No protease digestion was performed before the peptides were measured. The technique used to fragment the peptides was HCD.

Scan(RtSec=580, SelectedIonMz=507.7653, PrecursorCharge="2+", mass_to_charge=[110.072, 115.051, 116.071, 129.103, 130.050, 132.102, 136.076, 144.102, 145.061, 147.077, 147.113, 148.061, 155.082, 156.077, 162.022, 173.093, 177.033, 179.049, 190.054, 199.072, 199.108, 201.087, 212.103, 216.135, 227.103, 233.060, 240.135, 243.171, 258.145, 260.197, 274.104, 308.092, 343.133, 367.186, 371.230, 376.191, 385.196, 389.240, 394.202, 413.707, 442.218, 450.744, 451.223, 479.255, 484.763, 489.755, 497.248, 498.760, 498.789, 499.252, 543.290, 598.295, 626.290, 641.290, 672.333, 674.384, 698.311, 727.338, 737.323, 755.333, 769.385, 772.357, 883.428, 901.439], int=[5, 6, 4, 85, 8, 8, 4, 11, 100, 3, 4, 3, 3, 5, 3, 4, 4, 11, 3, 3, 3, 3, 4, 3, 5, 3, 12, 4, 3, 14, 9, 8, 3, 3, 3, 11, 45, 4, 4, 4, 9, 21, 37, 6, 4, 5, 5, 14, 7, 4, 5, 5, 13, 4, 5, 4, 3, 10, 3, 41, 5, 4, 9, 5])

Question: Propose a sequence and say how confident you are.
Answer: GGPEREEKL (confidence 99%)

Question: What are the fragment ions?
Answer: 755.333: b7, 450.744: y7²⁺, 498.760: parent-H2O²⁺, 260.197: y2, 626.290: b6, 727.338: a7, 442.218: b8²⁺, 883.428: b8, 132.102: y1, 115.051: b2, 479.255: y8²⁺, 598.295: a6, 769.385: internal-PEREEK, 543.290: internal-REEK, 497.248: b5, 641.290: internal-PEREE, 499.252: parent-NH3²⁺, 674.384: y5, 212.103: b3, 389.240: y3, 243.171: y2-NH3, 737.323: b7-H2O, 371.230: y3-H2O

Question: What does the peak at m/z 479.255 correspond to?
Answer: Ion y8²⁺ is the peak at m/z 479.255: the last 8 residues (GPEREEKL), charge 2+.

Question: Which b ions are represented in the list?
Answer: b2, b3, b5, b6, b7 and b8.

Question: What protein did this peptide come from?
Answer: RNA-binding protein 10 (Rbm10, Q99KG3), residues 745 to 753.